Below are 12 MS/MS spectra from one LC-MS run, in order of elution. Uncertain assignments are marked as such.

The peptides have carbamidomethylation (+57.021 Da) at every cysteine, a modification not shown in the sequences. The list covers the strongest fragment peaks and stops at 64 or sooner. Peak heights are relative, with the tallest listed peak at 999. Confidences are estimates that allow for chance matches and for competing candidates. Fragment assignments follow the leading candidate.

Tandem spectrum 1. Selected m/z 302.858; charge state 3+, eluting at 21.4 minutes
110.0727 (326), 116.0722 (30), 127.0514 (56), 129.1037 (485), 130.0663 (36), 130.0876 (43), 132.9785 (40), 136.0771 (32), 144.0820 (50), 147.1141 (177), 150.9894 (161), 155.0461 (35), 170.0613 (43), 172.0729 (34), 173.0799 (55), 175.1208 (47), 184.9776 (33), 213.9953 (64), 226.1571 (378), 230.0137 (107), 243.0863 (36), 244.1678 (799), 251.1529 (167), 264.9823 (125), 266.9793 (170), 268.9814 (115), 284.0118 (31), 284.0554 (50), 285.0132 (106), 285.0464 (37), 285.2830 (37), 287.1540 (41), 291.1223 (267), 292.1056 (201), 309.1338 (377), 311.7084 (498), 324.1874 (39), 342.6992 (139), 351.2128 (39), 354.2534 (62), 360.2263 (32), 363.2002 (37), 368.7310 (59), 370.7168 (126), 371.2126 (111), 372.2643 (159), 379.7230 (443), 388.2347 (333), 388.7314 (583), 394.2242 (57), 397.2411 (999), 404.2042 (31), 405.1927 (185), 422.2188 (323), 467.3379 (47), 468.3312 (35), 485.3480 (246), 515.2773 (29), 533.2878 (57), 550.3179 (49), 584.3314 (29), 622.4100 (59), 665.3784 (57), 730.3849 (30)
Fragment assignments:
147.1141: y1 +K
244.1678: y2 +P
372.2643: y3 +K
485.3480: y4 +L
622.4100: y5 +H
311.7084: y5++
368.7310: y6++ +N
397.2411: y7++ +G
422.2188: b4
129.1037: y1-H2O
130.0876: y1-NH3
226.1571: y2-H2O
354.2534: y3-H2O
467.3379: y4-H2O
388.7314: y7-NH3++
404.2042: b4-H2O
405.1927: b4-NH3
394.2242: a4
172.0729: int. GN
251.1529: int. HL
309.1338: int. GNH
110.0727: imm. H
Peptide candidates: {"IGNHLKPK": "confident"}
Bonds covered: 7 of 7; Protein: Disintegrin and metalloproteinase domain-containing protein 30 (ADAM30, Q9UKF2); Species: Homo sapiens; Neutral mass: 905.552 Da

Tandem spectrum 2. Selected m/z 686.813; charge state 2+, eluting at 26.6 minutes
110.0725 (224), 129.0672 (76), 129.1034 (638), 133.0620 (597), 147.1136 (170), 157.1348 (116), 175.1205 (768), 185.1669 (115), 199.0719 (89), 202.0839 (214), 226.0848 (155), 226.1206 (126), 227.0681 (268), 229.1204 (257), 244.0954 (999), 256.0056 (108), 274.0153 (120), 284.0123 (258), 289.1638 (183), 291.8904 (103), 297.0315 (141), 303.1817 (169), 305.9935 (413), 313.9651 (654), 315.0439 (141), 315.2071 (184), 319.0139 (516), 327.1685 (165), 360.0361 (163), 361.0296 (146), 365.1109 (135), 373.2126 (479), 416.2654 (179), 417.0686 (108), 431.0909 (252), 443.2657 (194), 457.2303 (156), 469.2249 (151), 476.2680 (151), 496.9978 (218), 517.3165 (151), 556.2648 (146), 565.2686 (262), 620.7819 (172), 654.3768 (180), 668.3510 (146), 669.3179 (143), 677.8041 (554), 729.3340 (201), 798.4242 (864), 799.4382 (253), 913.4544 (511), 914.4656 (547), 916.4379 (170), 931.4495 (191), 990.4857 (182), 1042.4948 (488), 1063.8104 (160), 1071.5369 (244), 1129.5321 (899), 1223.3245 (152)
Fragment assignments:
175.1205: y1 +R
303.1817: y2 +Q
416.2654: y3 +L
517.3165: y4 +T
654.3768: y5 +H
798.4242: y7 +GS
913.4544: y8 +D
457.2303: y8++
1042.4948: y9 +E
1129.5321: y10 +S
565.2686: y10++
244.0954: b2 +NQ[Deamidated]
556.2648: y10-H2O++
620.7819: y11-H2O++
226.0848: b2-H2O
227.0681: b2-NH3
677.8041: prec-H2O++
110.0725: imm. H
914.4656: y8 isotope
Peptide candidates: {"NQ[Deamidated]SEDGSHTLQR": "leaning", "N[Deamidated]QSEDGSHTIQR": "doubtful", "NQ[Deamidated]SEDGSHTIQR": "doubtful"}
Neutral mass: 1371.611 Da

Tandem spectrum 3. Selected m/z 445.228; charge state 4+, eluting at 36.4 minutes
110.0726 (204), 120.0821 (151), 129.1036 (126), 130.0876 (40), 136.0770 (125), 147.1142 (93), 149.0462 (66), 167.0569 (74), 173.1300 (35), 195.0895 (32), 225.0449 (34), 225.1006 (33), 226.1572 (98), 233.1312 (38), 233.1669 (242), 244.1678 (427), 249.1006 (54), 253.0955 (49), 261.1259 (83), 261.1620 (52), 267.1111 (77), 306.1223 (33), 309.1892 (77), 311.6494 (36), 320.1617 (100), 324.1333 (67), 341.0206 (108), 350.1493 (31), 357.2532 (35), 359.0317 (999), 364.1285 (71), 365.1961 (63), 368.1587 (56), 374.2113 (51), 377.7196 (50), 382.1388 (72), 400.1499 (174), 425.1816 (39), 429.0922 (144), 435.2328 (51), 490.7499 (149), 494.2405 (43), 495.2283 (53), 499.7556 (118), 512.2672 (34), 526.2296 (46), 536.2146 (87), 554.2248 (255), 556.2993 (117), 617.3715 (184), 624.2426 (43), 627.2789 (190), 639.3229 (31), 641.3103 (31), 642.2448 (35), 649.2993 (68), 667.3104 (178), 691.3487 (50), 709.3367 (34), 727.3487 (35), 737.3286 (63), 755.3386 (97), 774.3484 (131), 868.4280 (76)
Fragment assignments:
147.1142: y1 +K
244.1678: y2 +P
357.2532: y3 +I
617.3715: y5 +PY
309.1892: y5++
377.7196: y6++ +H
435.2328: y7++ +D
499.7556: y8++ +E
556.2993: y9++ +L
368.1587: b3 +TEH
425.1816: b4 +G
554.2248: b5 +E
667.3104: b6 +L
129.1036: y1-H2O
130.0876: y1-NH3
226.1572: y2-H2O
490.7499: y8-H2O++
350.1493: b3-H2O
536.2146: b5-H2O
649.2993: b6-H2O
526.2296: a5
306.1223: int. EHG-H2O
324.1333: int. EHG
364.1285: int. EDH-H2O
374.2113: int. PYI
382.1388: int. EDH
495.2283: int. LEDH
110.0726: imm. H
136.0770: imm. Y
Peptide candidates: {"TEHGELLEDHPYIPK": "confident"}
Bonds covered: 11 of 14; Protein: Disintegrin and metalloproteinase domain-containing protein 30 (ADAM30, Q9UKF2); Species: Homo sapiens; Neutral mass: 1776.883 Da

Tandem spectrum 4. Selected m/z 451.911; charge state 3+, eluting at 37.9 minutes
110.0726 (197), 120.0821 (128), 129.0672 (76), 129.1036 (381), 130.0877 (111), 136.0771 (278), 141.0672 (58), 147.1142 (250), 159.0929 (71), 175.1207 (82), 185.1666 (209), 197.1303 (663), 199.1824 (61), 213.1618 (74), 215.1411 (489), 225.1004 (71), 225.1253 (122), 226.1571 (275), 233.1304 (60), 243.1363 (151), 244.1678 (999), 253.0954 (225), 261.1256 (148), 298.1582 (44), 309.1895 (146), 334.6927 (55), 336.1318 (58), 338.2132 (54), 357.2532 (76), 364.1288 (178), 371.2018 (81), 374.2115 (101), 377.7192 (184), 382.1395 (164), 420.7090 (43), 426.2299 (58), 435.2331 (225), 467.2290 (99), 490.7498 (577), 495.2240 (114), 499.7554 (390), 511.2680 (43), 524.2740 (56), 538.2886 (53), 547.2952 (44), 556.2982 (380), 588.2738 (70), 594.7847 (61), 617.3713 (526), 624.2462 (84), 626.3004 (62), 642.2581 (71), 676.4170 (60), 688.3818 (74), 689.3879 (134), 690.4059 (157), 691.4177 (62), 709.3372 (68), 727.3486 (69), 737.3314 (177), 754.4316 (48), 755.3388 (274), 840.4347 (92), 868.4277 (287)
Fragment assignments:
147.1142: y1 +K
244.1678: y2 +P
357.2532: y3 +I
617.3713: y5 +PY
309.1895: y5++
754.4316: y6 +H
377.7192: y6++
435.2331: y7++ +D
499.7554: y8++ +E
556.2982: y9++ +L
371.2018: y9+++
243.1363: b2 +EL
129.1036: y1-H2O
130.0877: y1-NH3
226.1571: y2-H2O
426.2299: y7-H2O++
490.7498: y8-H2O++
547.2952: y9-H2O++
225.1253: b2-H2O
338.2132: b3-H2O
215.1411: a2
225.1004: int. DH-CO
233.1304: int. PY-CO
253.0954: int. DH
261.1256: int. PY
364.1288: int. EDH-H2O
374.2115: int. PYI
382.1395: int. EDH
495.2240: int. LEDH
511.2680: int. HPYI
110.0726: imm. H
136.0771: imm. Y
Peptide candidates: {"ELLEDHPYIPK": "confident"}
Bonds covered: 8 of 10; Protein: Disintegrin and metalloproteinase domain-containing protein 30 (ADAM30, Q9UKF2); Species: Homo sapiens; Neutral mass: 1352.711 Da

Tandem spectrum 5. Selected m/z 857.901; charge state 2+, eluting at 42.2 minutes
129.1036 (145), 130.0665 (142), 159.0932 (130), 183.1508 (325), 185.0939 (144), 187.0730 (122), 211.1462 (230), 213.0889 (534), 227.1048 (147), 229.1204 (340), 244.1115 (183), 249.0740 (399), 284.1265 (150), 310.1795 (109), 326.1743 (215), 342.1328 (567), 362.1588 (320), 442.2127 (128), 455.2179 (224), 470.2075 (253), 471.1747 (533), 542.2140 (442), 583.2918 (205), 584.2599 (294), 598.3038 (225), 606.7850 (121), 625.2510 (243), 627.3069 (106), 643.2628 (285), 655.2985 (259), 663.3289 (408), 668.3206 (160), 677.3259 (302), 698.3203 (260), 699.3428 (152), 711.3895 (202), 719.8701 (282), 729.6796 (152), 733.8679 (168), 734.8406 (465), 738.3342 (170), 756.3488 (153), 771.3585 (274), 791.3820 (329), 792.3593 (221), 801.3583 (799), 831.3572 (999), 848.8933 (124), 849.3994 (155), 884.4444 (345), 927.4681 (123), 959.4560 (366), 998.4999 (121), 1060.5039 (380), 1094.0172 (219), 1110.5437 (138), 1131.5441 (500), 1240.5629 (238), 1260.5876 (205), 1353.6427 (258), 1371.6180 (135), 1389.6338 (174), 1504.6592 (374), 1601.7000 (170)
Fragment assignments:
249.0740: y2 +DD
362.1588: y3 +L
831.3572: y7
959.4560: y8 +K
1060.5039: y9 +T
1131.5441: y10 +A
1260.5876: y11 +E
1389.6338: y12 +E
1504.6592: y13 +D
1601.7000: y14 +P
801.3583: y14++
211.1462: b2 +IP
326.1743: b3 +D
455.2179: b4 +E
584.2599: b5 +E
655.2985: b6 +A
756.3488: b7 +T
884.4444: b8 +K
1110.5437: b10 +PE
1353.6427: b12 +GW
677.3259: b12++
733.8679: b13++ +L
791.3820: b14++ +D
1371.6180: y12-H2O
792.3593: y14-H2O++
738.3342: b7-H2O
668.3206: b12-H2O++
183.1508: a2
627.3069: a6
848.8933: prec-H2O++
185.0939: int. PD-CO
187.0730: int. EG
213.0889: int. PD
227.1048: int. PE
229.1204: int. LD
244.1115: int. GW
284.1265: int. PEG
342.1328: int. PDE
470.2075: int. PEGW
471.1747: int. PDEE
542.2140: int. PDEEA
583.2918: int. PEGWL
643.2628: int. PDEEAT
698.3203: int. PEGWLD
159.0932: imm. W
849.3994: prec-H2O++ isotope
Peptide candidates: {"IPDEEATKPEGWLDD": "confident"}
Bonds covered: 12 of 14; Protein: Calnexin (CANX, P27824); Species: Homo sapiens; Neutral mass: 1713.787 Da

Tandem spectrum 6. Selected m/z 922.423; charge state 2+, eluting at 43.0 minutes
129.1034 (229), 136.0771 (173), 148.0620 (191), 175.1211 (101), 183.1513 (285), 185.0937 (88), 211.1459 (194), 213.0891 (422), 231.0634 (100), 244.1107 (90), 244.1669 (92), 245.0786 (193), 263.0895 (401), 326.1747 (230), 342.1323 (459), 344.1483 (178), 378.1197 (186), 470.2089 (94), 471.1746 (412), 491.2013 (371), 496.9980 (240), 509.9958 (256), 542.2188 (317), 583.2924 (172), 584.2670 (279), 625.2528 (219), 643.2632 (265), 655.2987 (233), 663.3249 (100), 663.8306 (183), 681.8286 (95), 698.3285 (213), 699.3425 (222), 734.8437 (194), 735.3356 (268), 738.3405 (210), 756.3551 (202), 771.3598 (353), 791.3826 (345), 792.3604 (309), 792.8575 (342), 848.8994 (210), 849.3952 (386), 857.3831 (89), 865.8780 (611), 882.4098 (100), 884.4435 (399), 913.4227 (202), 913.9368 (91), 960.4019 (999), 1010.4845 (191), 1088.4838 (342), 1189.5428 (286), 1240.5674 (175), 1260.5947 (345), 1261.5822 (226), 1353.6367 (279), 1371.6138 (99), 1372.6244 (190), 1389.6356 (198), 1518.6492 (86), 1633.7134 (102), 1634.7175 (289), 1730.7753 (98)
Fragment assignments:
148.0620: y1 +E
263.0895: y2 +D
378.1197: y3 +D
491.2013: y4 +L
960.4019: y8
1088.4838: y9 +K
1189.5428: y10 +T
1260.5947: y11 +A
1389.6356: y12 +E
1518.6492: y13 +E
1633.7134: y14 +D
1730.7753: y15 +P
865.8780: y15++
211.1459: b2 +IP
326.1747: b3 +D
584.2670: b5 +EE
655.2987: b6 +A
756.3551: b7 +T
884.4435: b8 +K
1353.6367: b12
791.3826: b14++ +LD
848.8994: b15++ +D
245.0786: y2-H2O
1371.6138: y12-H2O
1372.6244: y12-NH3
857.3831: y15-NH3++
738.3405: b7-H2O
183.1513: a2
913.4227: prec-H2O++
185.0937: int. PD-CO
213.0891: int. PD
231.0634: int. DD
244.1107: int. GW
342.1323: int. PDE
344.1483: int. LDD
470.2089: int. PEGW
471.1746: int. PDEE
583.2924: int. PEGWL
643.2632: int. PDEEAT
849.3952: b15++ isotope
Peptide candidates: {"IPDEEATKPEGWLDDE": "confident"}
Bonds covered: 12 of 15; Protein: Calnexin (CANX, P27824); Species: Homo sapiens; Neutral mass: 1842.831 Da

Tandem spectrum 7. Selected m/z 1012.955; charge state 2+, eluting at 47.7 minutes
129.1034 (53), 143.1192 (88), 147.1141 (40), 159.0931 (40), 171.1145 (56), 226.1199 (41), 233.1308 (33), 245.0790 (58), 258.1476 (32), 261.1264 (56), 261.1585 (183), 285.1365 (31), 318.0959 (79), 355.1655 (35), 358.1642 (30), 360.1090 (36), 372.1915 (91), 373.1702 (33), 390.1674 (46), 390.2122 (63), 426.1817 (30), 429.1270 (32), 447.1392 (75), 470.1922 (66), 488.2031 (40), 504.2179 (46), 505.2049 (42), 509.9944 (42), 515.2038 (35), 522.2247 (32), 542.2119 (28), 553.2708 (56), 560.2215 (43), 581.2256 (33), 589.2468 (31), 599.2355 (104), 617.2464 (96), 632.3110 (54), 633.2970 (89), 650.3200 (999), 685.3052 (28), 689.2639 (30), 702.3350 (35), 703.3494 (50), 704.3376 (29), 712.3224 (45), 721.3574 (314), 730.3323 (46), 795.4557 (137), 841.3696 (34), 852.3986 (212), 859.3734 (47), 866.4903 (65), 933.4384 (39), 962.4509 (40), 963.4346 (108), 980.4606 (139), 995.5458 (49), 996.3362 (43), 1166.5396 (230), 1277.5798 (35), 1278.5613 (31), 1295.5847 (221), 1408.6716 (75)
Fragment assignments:
147.1141: y1 +K
261.1585: y2 +N
553.2708: y4 +YE
650.3200: y5 +P
721.3574: y6 +A
852.3986: y7 +M
980.4606: y8 +Q
1166.5396: y9 +W
1295.5847: y10 +E
1408.6716: y11 +I
171.1145: b2 +GL
258.1476: b3 +S
488.2031: b5 +DD
617.2464: b6 +E
730.3323: b7 +I
859.3734: b8 +E
129.1034: y1-H2O
372.1915: y3-H2O
632.3110: y5-H2O
633.2970: y5-NH3
703.3494: y6-H2O
704.3376: y6-NH3
962.4509: y8-H2O
963.4346: y8-NH3
1277.5798: y10-H2O
1278.5613: y10-NH3
355.1655: b4-H2O
470.1922: b5-H2O
599.2355: b6-H2O
712.3224: b7-H2O
841.3696: b8-H2O
143.1192: a2
702.3350: a7
233.1308: int. PY-CO
245.0790: int. DE
261.1264: int. PY
318.0959: int. SDD
358.1642: int. DEI
360.1090: int. DDE
390.1674: int. PYE
447.1392: int. SDDE
159.0931: imm. W
Peptide candidates: {"GLSDDEIEWQMAPYENK": "confident"}
Bonds covered: 13 of 16; Protein: Disintegrin and metalloproteinase domain-containing protein 30 (ADAM30, Q9UKF2); Species: Homo sapiens; Neutral mass: 2023.895 Da

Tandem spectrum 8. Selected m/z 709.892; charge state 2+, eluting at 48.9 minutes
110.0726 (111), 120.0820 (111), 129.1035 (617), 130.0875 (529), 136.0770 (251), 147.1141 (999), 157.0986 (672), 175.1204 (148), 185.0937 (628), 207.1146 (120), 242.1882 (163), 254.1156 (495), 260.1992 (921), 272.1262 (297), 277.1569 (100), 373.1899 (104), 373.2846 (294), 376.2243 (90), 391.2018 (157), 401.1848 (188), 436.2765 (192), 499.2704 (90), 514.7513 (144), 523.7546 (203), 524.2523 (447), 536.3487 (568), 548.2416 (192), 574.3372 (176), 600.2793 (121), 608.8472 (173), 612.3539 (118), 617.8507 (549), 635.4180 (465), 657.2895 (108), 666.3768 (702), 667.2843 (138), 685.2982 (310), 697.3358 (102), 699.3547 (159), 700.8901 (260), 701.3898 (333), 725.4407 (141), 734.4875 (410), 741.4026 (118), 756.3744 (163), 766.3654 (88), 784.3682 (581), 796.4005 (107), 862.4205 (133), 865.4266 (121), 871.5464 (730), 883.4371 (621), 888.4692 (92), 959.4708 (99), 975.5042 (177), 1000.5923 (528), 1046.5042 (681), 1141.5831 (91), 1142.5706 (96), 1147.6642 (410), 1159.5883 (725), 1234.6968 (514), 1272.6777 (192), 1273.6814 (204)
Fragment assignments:
147.1141: y1 +K
260.1992: y2 +L
373.2846: y3 +L
536.3487: y4 +Y
635.4180: y5 +V
734.4875: y6 +V
871.5464: y7 +H
436.2765: y7++
1000.5923: y8 +E
1147.6642: y9 +F
574.3372: y9++
1234.6968: y10 +S
617.8507: y10++
666.3768: y11++ +P
185.0937: b2 +SP
272.1262: b3 +S
548.2416: b5 +FE
685.2982: b6 +H
784.3682: b7 +V
883.4371: b8 +V
1046.5042: b9 +Y
523.7546: b9++
1159.5883: b10 +L
1272.6777: b11 +L
129.1035: y1-H2O
130.0875: y1-NH3
242.1882: y2-H2O
608.8472: y10-H2O++
254.1156: b3-H2O
401.1848: b4-H2O
667.2843: b6-H2O
766.3654: b7-H2O
865.4266: b8-H2O
514.7513: b9-H2O++
1141.5831: b10-H2O
157.0986: a2
756.3744: a7
700.8901: prec-H2O++
277.1569: int. YL
376.2243: int. VYL
499.2704: int. HVVY
697.3358: int. PSFEHV
110.0726: imm. H
120.0820: imm. F
136.0770: imm. Y
701.3898: prec-H2O++ isotope
1273.6814: b11 isotope
Peptide candidates: {"SPSFEHVVYLLK": "confident"}
Bonds covered: 11 of 11; Protein: Disintegrin and metalloproteinase domain-containing protein 30 (ADAM30, Q9UKF2); Species: Homo sapiens; Neutral mass: 1417.769 Da

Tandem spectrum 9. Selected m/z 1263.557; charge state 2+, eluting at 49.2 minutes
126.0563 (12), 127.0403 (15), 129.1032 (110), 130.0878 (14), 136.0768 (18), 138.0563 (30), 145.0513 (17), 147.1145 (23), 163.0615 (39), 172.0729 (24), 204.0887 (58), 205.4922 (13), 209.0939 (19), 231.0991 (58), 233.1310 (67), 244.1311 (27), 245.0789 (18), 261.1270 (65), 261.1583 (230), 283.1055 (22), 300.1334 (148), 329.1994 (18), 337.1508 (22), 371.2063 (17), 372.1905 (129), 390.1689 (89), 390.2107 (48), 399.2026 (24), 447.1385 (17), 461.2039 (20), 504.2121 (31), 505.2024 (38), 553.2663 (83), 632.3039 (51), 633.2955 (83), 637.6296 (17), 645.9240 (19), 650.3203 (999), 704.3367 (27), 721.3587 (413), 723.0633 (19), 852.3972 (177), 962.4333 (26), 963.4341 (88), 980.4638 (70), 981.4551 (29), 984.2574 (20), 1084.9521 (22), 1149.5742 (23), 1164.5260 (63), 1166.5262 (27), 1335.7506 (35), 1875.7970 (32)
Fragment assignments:
147.1145: y1 +K
261.1583: y2 +N
553.2663: y4 +YE
650.3203: y5 +P
721.3587: y6 +A
852.3972: y7 +M
980.4638: y8 +Q
129.1032: y1-H2O
130.0878: y1-NH3
244.1311: y2-NH3
372.1905: y3-H2O
632.3039: y5-H2O
633.2955: y5-NH3
704.3367: y6-NH3
963.4341: y8-NH3
233.1310: int. PY-CO
245.0789: int. DE
261.1270: int. PY
390.1689: int. PYE
447.1385: int. SDDE
461.2039: int. APYE
504.2121: int. PYEN
136.0768: imm. Y
Peptide candidates: {"NQVCGLSDDEIEWQMAPYENK": "fairly confident"}
Bonds covered: 7 of 20; Protein: Disintegrin and metalloproteinase domain-containing protein 30 (ADAM30, Q9UKF2); Species: Homo sapiens; Neutral mass: 2525.099 Da

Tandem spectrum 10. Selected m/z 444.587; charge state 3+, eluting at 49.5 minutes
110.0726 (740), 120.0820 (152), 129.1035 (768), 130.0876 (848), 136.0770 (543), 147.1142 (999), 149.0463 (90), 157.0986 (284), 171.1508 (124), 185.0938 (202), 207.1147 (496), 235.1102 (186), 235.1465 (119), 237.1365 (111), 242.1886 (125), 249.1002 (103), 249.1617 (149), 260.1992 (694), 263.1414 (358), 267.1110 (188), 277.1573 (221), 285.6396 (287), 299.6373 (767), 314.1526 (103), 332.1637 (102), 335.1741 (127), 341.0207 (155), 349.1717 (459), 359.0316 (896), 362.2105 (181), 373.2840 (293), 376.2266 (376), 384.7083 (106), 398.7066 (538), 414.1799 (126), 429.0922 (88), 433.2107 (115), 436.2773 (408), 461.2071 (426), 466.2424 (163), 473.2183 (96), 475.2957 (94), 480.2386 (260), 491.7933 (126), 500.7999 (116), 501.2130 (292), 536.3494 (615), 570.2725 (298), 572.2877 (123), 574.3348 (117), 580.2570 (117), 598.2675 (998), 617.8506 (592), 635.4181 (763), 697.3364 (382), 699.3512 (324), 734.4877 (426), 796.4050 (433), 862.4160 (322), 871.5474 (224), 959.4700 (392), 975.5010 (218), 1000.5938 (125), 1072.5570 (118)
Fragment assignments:
147.1142: y1 +K
260.1992: y2 +L
373.2840: y3 +L
536.3494: y4 +Y
635.4181: y5 +V
734.4877: y6 +V
871.5474: y7 +H
436.2773: y7++
1000.5938: y8 +E
500.7999: y8++
574.3348: y9++ +F
617.8506: y10++ +S
185.0938: b2 +PS
332.1637: b3 +F
461.2071: b4 +E
598.2675: b5 +H
299.6373: b5++
697.3364: b6 +V
349.1717: b6++
796.4050: b7 +V
398.7066: b7++
959.4700: b8 +Y
480.2386: b8++
1072.5570: b9 +L
129.1035: y1-H2O
130.0876: y1-NH3
242.1886: y2-H2O
491.7933: y8-H2O++
314.1526: b3-H2O
580.2570: b5-H2O
157.0986: a2
433.2107: a4
570.2725: a5
207.1147: int. SF-CO
235.1102: int. SF
235.1465: int. VY-CO
237.1365: int. HV
249.1002: int. EH-H2O
249.1617: int. YL-CO
263.1414: int. VY
267.1110: int. EH
277.1573: int. YL
362.2105: int. VVY
376.2266: int. VYL
414.1799: int. FEH
475.2957: int. VVYL
501.2130: int. SFEH
110.0726: imm. H
120.0820: imm. F
136.0770: imm. Y
Peptide candidates: {"PSFEHVVYLLK": "confident"}
Bonds covered: 10 of 10; Protein: Disintegrin and metalloproteinase domain-containing protein 30 (ADAM30, Q9UKF2); Species: Homo sapiens; Neutral mass: 1330.739 Da

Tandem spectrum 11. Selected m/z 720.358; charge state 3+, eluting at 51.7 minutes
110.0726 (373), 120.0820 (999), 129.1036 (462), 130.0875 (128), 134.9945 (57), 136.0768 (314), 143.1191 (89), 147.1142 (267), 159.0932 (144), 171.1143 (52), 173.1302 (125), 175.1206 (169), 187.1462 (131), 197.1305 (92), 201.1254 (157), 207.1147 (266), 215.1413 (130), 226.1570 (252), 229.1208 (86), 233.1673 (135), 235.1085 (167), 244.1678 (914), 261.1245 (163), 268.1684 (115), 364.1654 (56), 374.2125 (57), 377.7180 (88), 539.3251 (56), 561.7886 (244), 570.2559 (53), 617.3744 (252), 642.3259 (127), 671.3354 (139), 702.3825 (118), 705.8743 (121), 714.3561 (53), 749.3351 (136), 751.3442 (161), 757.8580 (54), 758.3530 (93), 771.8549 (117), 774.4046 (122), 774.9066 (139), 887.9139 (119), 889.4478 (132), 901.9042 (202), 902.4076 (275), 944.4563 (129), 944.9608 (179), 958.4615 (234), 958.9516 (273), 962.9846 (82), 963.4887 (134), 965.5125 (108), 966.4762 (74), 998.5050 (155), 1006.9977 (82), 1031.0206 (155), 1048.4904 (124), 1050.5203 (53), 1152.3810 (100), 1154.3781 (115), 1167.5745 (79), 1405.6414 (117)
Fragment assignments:
147.1142: y1 +K
244.1678: y2 +P
617.3744: y5 +PYI
377.7180: y6++ +H
998.5050: y8 +ED
705.8743: y12++
774.4046: y13++ +H
889.4478: y15++ +TE
962.9846: y16++ +F
642.3259: y16+++
671.3354: y17+++ +S
235.1085: b2 +FS
749.3351: b6
1048.4904: b9 +GEL
1405.6414: b12 +LED
771.8549: b13++ +H
901.9042: b15++ +PY
958.4615: b16++ +I
129.1036: y1-H2O
130.0875: y1-NH3
226.1570: y2-H2O
364.1654: b3-H2O
207.1147: a2
714.3561: prec-H2O+++
261.1245: int. PY
374.2125: int. PYI
110.0726: imm. H
120.0820: imm. F
136.0768: imm. Y
774.9066: y13++ isotope
902.4076: b15++ isotope
963.4887: y16++ isotope
Peptide candidates: {"FSFTEHGELLEDHPYIPK": "confident"}
Bonds covered: 12 of 17; Protein: Disintegrin and metalloproteinase domain-containing protein 30 (ADAM30, Q9UKF2); Species: Homo sapiens; Neutral mass: 2158.052 Da

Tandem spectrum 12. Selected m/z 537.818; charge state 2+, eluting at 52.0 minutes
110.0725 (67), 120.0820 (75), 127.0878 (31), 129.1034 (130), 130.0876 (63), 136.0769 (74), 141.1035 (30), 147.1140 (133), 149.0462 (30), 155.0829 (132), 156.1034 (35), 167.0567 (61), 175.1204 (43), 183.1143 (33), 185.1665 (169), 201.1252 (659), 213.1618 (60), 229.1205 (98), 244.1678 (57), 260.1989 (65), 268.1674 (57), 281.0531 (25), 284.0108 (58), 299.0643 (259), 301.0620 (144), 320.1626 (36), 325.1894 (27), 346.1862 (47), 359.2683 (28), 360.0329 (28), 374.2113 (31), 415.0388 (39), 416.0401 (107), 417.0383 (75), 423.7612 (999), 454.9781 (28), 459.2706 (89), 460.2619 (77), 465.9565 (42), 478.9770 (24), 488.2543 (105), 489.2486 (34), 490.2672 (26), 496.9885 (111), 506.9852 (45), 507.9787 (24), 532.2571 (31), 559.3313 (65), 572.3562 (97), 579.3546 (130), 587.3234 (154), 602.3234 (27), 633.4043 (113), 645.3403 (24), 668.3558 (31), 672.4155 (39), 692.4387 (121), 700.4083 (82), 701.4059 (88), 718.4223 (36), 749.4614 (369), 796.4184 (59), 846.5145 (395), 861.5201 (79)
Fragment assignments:
147.1140: y1 +K
260.1989: y2 +L
359.2683: y3 +V
579.3546: y5 +GY
692.4387: y6 +L
749.4614: y7 +G
846.5145: y8 +P
423.7612: y8++
229.1205: b2 +N[Deamidated]I
129.1034: y1-H2O
130.0876: y1-NH3
201.1252: a2
127.0878: int. PG-CO
155.0829: int. PG
185.1665: int. VL-CO
213.1618: int. VL
268.1674: int. IPG
320.1626: int. GYV
325.1894: int. PGLG
488.2543: int. PGLGY
587.3234: int. PGLGYV
136.0769: imm. Y
Peptide candidates: {"N[Deamidated]IPGLGYVLK": "confident"}
Bonds covered: 7 of 9; Protein: Disintegrin and metalloproteinase domain-containing protein 30 (ADAM30, Q9UKF2); Species: Homo sapiens; Neutral mass: 1073.621 Da

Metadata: The origin of the sample is Homo sapiens. Fragmentation method: HCD.